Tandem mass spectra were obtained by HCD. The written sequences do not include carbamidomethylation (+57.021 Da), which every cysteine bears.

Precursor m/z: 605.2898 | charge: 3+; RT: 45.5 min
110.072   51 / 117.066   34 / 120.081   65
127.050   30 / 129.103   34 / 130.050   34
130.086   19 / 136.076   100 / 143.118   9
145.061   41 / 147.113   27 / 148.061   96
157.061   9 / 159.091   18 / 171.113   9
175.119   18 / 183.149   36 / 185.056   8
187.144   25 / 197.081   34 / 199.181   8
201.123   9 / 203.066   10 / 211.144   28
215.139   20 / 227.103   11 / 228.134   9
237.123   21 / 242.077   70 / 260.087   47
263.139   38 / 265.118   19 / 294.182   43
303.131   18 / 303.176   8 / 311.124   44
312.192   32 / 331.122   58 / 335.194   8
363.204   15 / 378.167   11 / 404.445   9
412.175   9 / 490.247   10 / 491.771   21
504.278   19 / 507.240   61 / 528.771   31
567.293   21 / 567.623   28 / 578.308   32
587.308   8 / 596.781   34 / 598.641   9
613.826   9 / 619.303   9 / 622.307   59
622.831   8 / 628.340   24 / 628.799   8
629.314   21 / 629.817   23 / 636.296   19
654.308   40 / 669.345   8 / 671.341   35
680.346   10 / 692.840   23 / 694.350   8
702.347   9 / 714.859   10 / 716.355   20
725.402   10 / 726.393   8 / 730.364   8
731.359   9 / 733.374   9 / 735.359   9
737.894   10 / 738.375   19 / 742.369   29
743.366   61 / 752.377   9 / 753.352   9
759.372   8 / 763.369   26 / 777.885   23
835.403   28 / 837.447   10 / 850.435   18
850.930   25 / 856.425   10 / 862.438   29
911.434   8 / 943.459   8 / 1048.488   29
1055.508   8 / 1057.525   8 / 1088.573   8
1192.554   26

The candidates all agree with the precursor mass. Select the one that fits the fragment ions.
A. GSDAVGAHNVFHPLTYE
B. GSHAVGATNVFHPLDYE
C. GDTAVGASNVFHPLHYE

Choice A, GSDAVGAHNVFHPLTYE. Matched b and y ions by option: 17 for A, 7 for B and 4 for C.

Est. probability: 99%
Annotation: 110.072 (imm. H); 117.066 (a2); 120.081 (imm. F); 127.050 (b2-H2O); 130.050 (y1-H2O); 136.076 (imm. Y); 143.118 (int(AV-CO)); 145.061 (b2); 148.061 (y1); 171.113 (int(AV)); 183.149 (int(PL-CO)); 185.056 (int(SD-H2O)); 187.144 (int(LT-CO)); 203.066 (int(SD)); 211.144 (int(PL)); 215.139 (int(LT)); 228.134 (int(AVG)); 237.123 (int(TY-CO)); 242.077 (b3-H2O); 260.087 (b3); 265.118 (int(TY)); 294.182 (int(PLT-H2O)); 303.131 (a4); 311.124 (y2); 312.192 (int(PLT)); 331.122 (b4); 412.175 (y3); 507.240 (y4-H2O); 596.781 (b12++); 622.307 (y5); 628.799 (y10++); 636.296 (b13-H2O++); 692.840 (y12++); 733.374 (y13-H2O++); 742.369 (y13++); 743.366 (b15-H2O++); 752.377 (b15++); 759.372 (y6); 777.885 (y14++); 835.403 (y15++); 1055.508 (b11); 1192.554 (b12)